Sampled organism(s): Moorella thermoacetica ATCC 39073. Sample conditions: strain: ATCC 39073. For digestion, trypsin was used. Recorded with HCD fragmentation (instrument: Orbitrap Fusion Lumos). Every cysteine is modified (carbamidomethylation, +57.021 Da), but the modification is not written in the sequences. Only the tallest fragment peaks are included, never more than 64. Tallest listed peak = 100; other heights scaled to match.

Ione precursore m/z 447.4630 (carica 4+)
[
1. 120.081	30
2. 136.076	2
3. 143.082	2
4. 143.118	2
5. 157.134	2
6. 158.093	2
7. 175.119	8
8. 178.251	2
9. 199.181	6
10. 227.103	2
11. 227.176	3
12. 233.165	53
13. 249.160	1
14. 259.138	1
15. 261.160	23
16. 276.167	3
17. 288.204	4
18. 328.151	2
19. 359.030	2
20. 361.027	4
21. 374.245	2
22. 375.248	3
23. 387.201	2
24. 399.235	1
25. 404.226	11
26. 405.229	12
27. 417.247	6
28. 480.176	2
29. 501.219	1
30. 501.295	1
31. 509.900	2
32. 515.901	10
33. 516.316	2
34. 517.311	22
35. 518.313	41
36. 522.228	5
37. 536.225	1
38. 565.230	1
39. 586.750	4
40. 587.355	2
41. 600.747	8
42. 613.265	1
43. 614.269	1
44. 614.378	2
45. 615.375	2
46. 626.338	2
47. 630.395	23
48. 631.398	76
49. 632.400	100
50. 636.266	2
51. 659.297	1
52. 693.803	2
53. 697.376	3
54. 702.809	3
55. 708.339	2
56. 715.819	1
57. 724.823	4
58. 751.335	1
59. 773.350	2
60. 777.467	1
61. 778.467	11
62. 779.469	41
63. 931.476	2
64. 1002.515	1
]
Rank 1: AAVPSGASTGAYEAVELR and a calcium ion in place of two protons (+37.947 Da), position not fixed by the fragments
Match confidence: 40%
Close rivals: other (60%)
Observed mass: 1785.823 Da
Assigned peaks:
* 136.076 = imm. Y
* 143.082 = b2
* 158.093 = y1-NH3
* 175.119 = y1
* 288.204 = y2
* 399.235 = y3-H2O
* 417.247 = y3
* 516.316 = y4
* 587.355 = y5
* 715.819 = y14-H2O(2+)
* 724.823 = y14(2+)
* 773.350 = y15(2+)